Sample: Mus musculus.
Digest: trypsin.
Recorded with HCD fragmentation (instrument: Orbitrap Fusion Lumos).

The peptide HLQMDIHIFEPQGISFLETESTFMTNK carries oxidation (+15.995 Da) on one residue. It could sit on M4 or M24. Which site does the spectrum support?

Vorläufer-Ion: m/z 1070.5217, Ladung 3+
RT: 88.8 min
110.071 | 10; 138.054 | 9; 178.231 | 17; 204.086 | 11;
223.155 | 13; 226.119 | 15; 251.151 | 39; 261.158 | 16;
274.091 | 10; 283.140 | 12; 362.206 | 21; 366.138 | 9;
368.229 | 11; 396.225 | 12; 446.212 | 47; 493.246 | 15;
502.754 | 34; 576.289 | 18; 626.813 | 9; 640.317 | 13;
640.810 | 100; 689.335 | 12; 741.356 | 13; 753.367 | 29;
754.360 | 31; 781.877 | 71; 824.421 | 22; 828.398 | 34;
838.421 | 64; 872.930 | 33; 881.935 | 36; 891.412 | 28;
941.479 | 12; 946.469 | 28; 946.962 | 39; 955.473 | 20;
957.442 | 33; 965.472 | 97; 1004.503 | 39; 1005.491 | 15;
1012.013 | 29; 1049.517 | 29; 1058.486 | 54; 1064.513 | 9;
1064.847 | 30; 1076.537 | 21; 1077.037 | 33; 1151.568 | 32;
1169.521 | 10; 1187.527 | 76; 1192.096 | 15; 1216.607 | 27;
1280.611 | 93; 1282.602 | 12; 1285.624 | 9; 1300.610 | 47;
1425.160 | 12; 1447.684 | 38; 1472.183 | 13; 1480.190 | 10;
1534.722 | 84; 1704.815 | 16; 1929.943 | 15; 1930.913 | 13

Site: M4. Peptide: HLQM[Oxidation]DIHIFEPQGISFLETESTFMTNK. The evidence from b10 2+ at 640.810, y17 2+ at 965.472 and b10 at 1280.611 fits M4 and not M24.

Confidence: 0.99
Fragment annotation: 640.810 (b10 2+) | 965.472 (y17 2+) | 1280.611 (b10) | 1534.722 (y13) | 1187.527 (y10) | 781.877 (b13 2+) | 838.421 (b14 2+) | 1058.486 (y9) | 1300.610 (y11) | 446.212 (b7 2+) | 251.151 (b2) | 946.962 (b16-NH3 2+) | 1004.503 (b8) | 1447.684 (y12) | 881.935 (b15 2+) | 828.398 (y7) | 502.754 (b8 2+) | 872.930 (b15-H2O 2+) | 957.442 (y8) | 1077.037 (b18 2+ 13C) | 1151.568 (b9) | 754.360 (b6) | 1064.847 (p-NH3 3+) | 753.367 (b12 2+) | 1012.013 (b17 2+) | 891.412 (b7) | 946.469 (b16-H2O 2+) | 1216.607 (b10-CH4SO) | 1076.537 (b18 2+) | 362.206 (y3) | 955.473 (b16 2+) | 576.289 (b9 2+) | 261.158 (y2) | 1704.815 (y15) | 493.246 (y4) | 226.119 (int. PQ) | 1929.943 (y17) | 223.155 (a2) | 741.356 (y6) | 640.317 (y5) | 689.335 (b11 2+) | 396.225 (int. PQGI) | 283.140 (int. PQG) | 1282.602 (y11-H2O) | 1169.521 (y10-H2O) | 110.071 (H immonium) | 1480.190 (y25 2+) | 1064.513 (p-H2O 3+) | 1285.624 (b22 2+)